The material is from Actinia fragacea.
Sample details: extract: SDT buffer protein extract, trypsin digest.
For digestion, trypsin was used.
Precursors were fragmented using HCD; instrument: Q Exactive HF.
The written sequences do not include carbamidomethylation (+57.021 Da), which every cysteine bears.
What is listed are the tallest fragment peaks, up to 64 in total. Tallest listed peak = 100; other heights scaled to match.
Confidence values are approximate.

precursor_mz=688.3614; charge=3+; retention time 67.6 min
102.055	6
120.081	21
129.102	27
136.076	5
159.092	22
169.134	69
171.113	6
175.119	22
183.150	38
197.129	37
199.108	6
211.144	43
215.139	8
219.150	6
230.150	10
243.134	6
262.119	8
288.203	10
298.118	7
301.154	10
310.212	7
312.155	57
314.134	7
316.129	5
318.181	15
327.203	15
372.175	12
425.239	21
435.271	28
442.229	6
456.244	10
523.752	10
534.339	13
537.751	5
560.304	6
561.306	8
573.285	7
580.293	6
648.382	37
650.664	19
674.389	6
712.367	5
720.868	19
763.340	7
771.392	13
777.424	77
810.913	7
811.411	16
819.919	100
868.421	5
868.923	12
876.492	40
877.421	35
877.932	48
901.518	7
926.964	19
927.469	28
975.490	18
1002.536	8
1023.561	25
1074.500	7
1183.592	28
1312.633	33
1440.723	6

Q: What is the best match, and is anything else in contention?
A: {"LPVDPTKECFVENVFLR": "high, 99%"}

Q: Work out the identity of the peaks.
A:
mz,ion
175.119,y1
288.203,y2
435.271,y3
534.339,y4
648.382,y5
777.424,y6
876.492,y7
1023.561,y8
1183.592,y9
1312.633,y10
1440.723,y11
720.868,y11(2+)
771.392,y12(2+)
819.919,y13(2+)
926.964,y15(2+)
975.490,y16(2+)
650.664,y16(3+)
211.144,b2
310.212,b3
425.239,b4
810.913,y13-H2O(2+)
811.411,y13-NH3(2+)
868.421,y14-H2O(2+)
868.923,y14-NH3(2+)
183.150,a2
169.134,int(PV-CO)
171.113,int(PT-CO)
197.129,int(PV)
199.108,int(PT)
230.150,int(TK)
312.155,int(PVD)
314.134,int(DPT)
327.203,int(PTK)
442.229,int(DPTK)
456.244,int(PTKE)
763.340,int(PTKECF)
102.055,immonium E
120.081,immonium F
927.469,y15(2+) iso1